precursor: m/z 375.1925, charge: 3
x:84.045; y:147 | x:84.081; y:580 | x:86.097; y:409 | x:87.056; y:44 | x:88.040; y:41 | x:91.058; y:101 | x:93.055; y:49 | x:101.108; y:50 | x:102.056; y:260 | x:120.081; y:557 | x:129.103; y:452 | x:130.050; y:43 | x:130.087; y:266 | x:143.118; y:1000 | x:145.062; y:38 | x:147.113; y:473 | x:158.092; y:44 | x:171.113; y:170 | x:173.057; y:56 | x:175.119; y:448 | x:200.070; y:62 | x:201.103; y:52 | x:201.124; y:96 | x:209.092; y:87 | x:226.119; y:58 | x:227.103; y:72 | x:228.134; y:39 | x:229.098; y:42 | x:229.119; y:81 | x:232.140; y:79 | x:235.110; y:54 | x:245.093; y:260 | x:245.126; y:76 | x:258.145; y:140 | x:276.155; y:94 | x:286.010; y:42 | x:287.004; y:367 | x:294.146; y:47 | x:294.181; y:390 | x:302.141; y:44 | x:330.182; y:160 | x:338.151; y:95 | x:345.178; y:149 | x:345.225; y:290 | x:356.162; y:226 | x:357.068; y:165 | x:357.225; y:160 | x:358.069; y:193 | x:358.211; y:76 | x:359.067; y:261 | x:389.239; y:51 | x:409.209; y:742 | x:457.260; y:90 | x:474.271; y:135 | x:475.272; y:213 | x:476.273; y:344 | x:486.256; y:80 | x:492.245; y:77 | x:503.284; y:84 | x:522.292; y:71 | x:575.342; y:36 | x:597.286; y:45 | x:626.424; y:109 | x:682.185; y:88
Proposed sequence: KTDFENLEK
ID confidence: 99%
Formula: C49H78N12O18
Calculated monoisotopic mass: 1122.5557 Da
Precursor mass error: -0.0 ppm
Species: Flavobacterium johnsoniae
Residues the ladder does not order: K1-D3
Labelled peaks: y1 +K = 147.113, y2 +E = 276.155, y3 +L = 389.239, y4 +N = 503.284, b3 +KTD = 345.178, b4 +F = 492.245, y1-H2O = 129.103, y1-NH3 = 130.087, y2-H2O = 258.145, y4-NH3 = 486.256, b5-H2O++ = 302.141, a1 = 101.108, immonium E-H2O = 84.045, immonium K-NH3 = 84.081, immonium L/I = 86.097, immonium N = 87.056, immonium D = 88.040, immonium E = 102.056, immonium F = 120.081

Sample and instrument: Derived from Flavobacterium johnsoniae. The sample: strain: CJ1827 (streptomycin-resistant derivative of ATCC 17061); material: cell lysate; medium: Casitone Yeast Extract (CYE); extract: anti-GFP co-immunoprecipitation after DSSO cross-linking. Digestion was done with trypsin. These spectra were measured on Q Exactive Plus. Processing: isotope clusters collapsed and converted to charge 1; other peaks left as measured.